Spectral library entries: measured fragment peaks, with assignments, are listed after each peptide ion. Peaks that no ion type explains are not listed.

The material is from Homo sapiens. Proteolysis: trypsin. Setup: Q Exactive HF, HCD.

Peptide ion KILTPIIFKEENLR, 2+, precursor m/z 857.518
[175.1194,16] = y1
[214.1915,5] = a2
[337.2598,6] = b3-H2O
[355.2706,5] = b3
[428.3235,9] = a4
[438.3078,14] = b4-H2O
[456.3186,12] = b4
[629.8630,19] = y10^2
[660.3354,7] = y5
[680.3893,10] = y11^2
[736.9312,8] = y12^2
[788.4272,9] = y6
[848.5037,6] = precursor-H2O^2
[935.4967,22] = y7
[1048.5830,15] = y8
[1161.6697,6] = y9
[1258.7194,100] = y10
[1359.7689,21] = y11
[1472.8555,18] = y12
Probability: 0.99

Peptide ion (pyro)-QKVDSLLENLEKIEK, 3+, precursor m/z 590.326
[129.1015,87] = y1-H2O
[130.0855,16] = y1-NH3
[147.1119,39] = y1
[222.1231,16] = b2-H2O
[240.1335,100] = b2
[243.1331,19] = int LE
[258.1440,20] = y2-H2O
[276.1545,30] = y2
[298.1390,17] = int DSL-H2O
[302.1343,12] = int VDS
[316.1498,12] = int DSL
[321.1910,19] = b3-H2O
[339.2024,50] = b3
[371.2286,15] = y3-H2O
[389.2389,29] = y3
[429.2361,11] = int DSLL
[437.2547,12] = y7^2
[454.2298,41] = b4
[492.7697,16] = y8-H2O^2
[501.7752,13] = y8^2
[517.3337,30] = y4
[523.2513,23] = b5-H2O
[541.2634,19] = b5
[558.3168,23] = y9^2
[584.3256,12] = precursor-H2O^3
[584.6572,27] = precursor-NH3^3
[614.8596,11] = y10^2
[626.3506,20] = a6
[628.3627,15] = y5-H2O
[636.3341,32] = b6-H2O
[646.3762,62] = y5
[654.3453,75] = b6
[658.3783,44] = y11^2
[715.8901,55] = y12^2
[716.3925,65] = y12^2 isotope
[739.4333,13] = a7
[749.4142,13] = b7-H2O
[759.4584,36] = y6
[765.4225,45] = y13^2
[765.9263,58] = y13^2 isotope
[767.4285,34] = b7
[873.5027,67] = y7
[896.4756,19] = b8
[984.5424,12] = y8-H2O
[985.5230,31] = y8-NH3
[1002.5457,74] = y8
[1010.5117,19] = b9
[1115.6288,21] = y9
Probability: 0.99